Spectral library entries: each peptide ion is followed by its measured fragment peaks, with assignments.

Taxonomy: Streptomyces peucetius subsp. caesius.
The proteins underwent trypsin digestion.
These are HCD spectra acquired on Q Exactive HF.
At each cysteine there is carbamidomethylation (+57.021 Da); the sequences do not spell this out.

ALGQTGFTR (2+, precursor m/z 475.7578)
70.0658 19
70.2442 3
72.0814 5
74.0605 3 Imm-T
84.0451 18 Imm-Q-NH3
84.0813 15
86.0970 84 Imm-L/I
101.0714 12 Imm-Q
102.0551 3
102.4363 2
112.0871 3 Imm-R-NH3
120.0811 7 Imm-F
127.0863 5
129.0658 5
147.1128 5
157.1338 100 a2
157.1486 4
159.0916 5
169.0605 5
173.0913 3
175.1190 22 y1
185.1284 33 b2
186.0872 8 internal GQ
201.1207 3
204.1341 4
242.1491 8 b3
259.1406 4 y2-NH3
259.1760 4
276.1679 4 y2
287.1353 3 internal GQT
300.6590 11
301.5051 9
325.6889 3
346.1810 6 y6-H2O 2+
366.1772 9
404.6983 4
423.2308 4 y3
445.2303 5
458.2459 4
480.2578 24 y4
503.2594 9
529.2984 9
563.2851 3 y5-H2O
581.3022 34 y5
600.3121 6
642.3804 4
657.3350 7 b7-H2O
709.3632 4 y6
748.3674 4 y7-H2O
749.3655 8 y7-NH3
766.3851 50 y7
768.3802 4
879.1754 3
Assignment confidence: 99%

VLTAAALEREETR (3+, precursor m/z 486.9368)
110.0717 5
115.0868 4
120.0811 6
129.1025 22
130.0867 5
136.0760 5
143.0822 4
143.1180 29
145.0974 6
147.1128 11
158.0925 4 y1-NH3
159.0768 5
169.1338 10
171.1130 6
173.0923 8
175.1192 16 y1
185.1650 29 a2
186.1232 3
187.0717 4
197.1289 7
201.1239 7
213.1601 9 b2
214.1550 9
215.1390 5
226.1187 9
226.1553 15
244.1331 5
244.1657 100
258.1441 3
261.1546 5
274.1035 25
276.1669 23 y2
286.1401 3
300.1564 4
328.1508 3
343.2365 4
345.6796 4 y5 2+
359.1902 13
373.1729 5
387.1889 6
390.2088 4
460.2685 4
469.2793 5
521.2385 5
537.7798 6 y9 2+
573.3003 10 y10 2+
576.2792 4
601.8104 6
623.8232 48 y11 2+
628.8168 7
671.3654 3 y12-H2O 2+
675.3484 4
680.3648 8 y12 2+
717.3606 8
732.4079 8
779.4435 3
802.3478 3
803.4570 5
810.4206 3
861.4094 7
915.4587 3 y7-NH3
943.4870 3
971.4800 5
986.4847 3 y8-NH3
Assignment confidence: 99%

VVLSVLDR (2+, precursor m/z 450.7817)
70.0658 41
72.0815 100 Imm-V
74.0606 4
84.0449 4
84.0814 6
86.0970 63 Imm-L/I
88.0398 2 Imm-D
101.0711 3
110.0717 7
112.0875 3 Imm-R-NH3
115.0867 3
120.0810 11
129.1025 9
136.0756 4
141.1023 10
143.1181 26
145.0969 4
147.1125 4
155.0815 2
155.1173 3
157.1336 2
158.0922 6 y1-NH3
169.0973 9 internal SV-H2O
170.0602 5
171.1494 100 a2
173.1292 5 internal LS-CO
175.1019 2
175.1192 51 y1
185.1657 6 internal VL-CO
187.1079 4 internal SV
199.1443 43 b2
201.1236 7 internal LS
213.1609 2 internal VL
215.1393 2
217.1370 2
224.7984 3
228.6511 3
256.2024 11
271.1771 3
273.1193 3 y2-NH3
282.1818 5 internal VLS-H2O
284.1960 2
290.1451 3 y2
300.1908 4 internal VLS
301.5081 2
315.2043 3
348.2028 3
359.2426 2
372.2234 3
378.2134 3
386.2032 3 y3-NH3
403.2288 7 y3
447.2714 3
456.2936 13
469.2771 6
502.3005 12 y4
527.3248 3
560.3516 3
589.3312 35 y5
616.3452 5
624.3825 6
684.4020 3 y6-H2O
702.4151 42 y6
801.4722 3 y7
Assignment confidence: 99%

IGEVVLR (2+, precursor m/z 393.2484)
58.7794 1
60.0454 4
69.0706 7
70.0659 7
72.0816 12 Imm-V
74.0608 3
74.4516 2
84.0816 2
86.0920 1
86.0971 100 Imm-L/I
92.3419 1
101.0723 1
102.0556 5 Imm-E
110.0716 4
112.0874 1 Imm-R-NH3
116.0714 3
120.0812 5
129.1030 2
130.0874 1
136.0759 3
138.5850 1
143.1182 5 a2
158.0924 2 y1-NH3
159.0760 1 internal GE-CO
171.1131 12 b2
175.1192 17 y1
183.1131 2
185.1653 1
187.0718 2 internal GE
199.1802 2
201.1244 2
222.4543 1
224.2419 7
244.1668 1
245.1684 2
271.1767 3 y2-NH3
272.1328 1
286.1409 3 internal GEV
288.2047 5 y2
300.1553 4 b3
301.4989 3
312.1776 1
359.2341 1
370.2457 2 y3-NH3
387.2719 9 y3
459.2483 3
486.3417 10 y4
568.6656 1
615.3842 6 y5
672.4041 20 y6
699.6578 1
Assignment confidence: 99%